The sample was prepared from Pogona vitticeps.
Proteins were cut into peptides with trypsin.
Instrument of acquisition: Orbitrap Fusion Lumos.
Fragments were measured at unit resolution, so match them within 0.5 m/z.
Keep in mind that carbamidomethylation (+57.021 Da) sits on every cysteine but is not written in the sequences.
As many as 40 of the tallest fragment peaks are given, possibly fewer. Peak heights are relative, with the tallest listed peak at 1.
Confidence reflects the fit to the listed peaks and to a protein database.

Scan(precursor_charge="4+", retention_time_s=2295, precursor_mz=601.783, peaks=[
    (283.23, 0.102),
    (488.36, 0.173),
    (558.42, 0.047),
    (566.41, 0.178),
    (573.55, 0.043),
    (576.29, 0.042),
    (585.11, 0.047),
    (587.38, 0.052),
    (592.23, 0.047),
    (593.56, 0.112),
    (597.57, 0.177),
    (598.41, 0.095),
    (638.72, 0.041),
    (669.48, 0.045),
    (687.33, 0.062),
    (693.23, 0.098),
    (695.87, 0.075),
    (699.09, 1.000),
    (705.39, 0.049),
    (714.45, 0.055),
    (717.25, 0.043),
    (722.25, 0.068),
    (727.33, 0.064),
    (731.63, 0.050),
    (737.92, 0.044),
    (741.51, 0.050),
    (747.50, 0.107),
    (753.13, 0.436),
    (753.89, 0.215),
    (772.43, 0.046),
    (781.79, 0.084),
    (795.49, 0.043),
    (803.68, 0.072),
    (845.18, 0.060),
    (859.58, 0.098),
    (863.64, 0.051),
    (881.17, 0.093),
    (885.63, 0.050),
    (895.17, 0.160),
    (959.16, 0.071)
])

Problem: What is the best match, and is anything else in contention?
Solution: FYSCDRFGSREPSQAKPSER, probability 0.99

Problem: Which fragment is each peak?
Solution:
488.36: y4
687.33: y6
699.09: y18^3
753.13: y19^3
638.72: b10^2
795.49: b13^2
859.58: b14^2
895.17: b15^2
283.23: a2
597.57: parent-H2O^4

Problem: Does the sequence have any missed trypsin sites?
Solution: 2 left uncut: after R6 and R10.

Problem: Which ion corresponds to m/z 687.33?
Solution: The annotation at m/z 687.33 is y6, which stands for the last 6 residues (AKPSER), charge 1+.

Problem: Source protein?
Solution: Voltage-dependent N-type calcium channel subunit alpha (CACNA1B, A0ABM5F6W3), residues 2176 to 2195.